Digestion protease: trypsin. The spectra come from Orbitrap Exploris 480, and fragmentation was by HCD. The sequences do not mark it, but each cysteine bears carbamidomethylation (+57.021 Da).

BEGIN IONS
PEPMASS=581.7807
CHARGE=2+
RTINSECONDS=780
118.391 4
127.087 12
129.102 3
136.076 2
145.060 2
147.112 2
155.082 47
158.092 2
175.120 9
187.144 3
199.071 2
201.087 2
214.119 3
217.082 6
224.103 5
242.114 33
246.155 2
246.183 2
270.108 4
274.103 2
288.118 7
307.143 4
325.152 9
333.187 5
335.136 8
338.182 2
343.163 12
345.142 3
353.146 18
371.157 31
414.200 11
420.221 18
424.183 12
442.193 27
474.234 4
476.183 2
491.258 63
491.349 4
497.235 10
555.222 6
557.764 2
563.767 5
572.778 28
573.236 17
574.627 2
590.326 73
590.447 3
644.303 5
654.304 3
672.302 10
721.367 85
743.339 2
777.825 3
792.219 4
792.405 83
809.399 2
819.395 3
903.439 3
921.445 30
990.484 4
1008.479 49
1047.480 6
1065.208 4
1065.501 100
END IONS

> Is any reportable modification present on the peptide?
No.

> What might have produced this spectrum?
  PGSEAMVASSAR - very high

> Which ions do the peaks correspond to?
175.120,y1
246.155,y2
333.187,y3
420.221,y4
491.258,y5
590.326,y6
721.367,y7
792.405,y8
921.445,y9
1008.479,y10
1065.501,y11
155.082,b2
242.114,b3
371.157,b4
442.193,b5
573.236,b6
672.302,b7
743.339,b8
158.092,y1-NH3
474.234,y5-NH3
903.439,y9-H2O
1047.480,y11-H2O
224.103,b3-H2O
353.146,b4-H2O
424.183,b5-H2O
555.222,b6-H2O
127.087,a2
214.119,a3
343.163,a4
414.200,a5
572.778,prec-H2O++
145.060,internal GS
199.071,internal SE-H2O
201.087,internal EA
217.082,internal SE
270.108,internal SEA-H2O
274.103,internal GSE
288.118,internal SEA
345.142,internal GSEA

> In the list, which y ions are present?
y1, y2, y3, y4, y5, y6, y7, y8, y9, y10 and y11.

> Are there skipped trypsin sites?
Missed cleavages: none.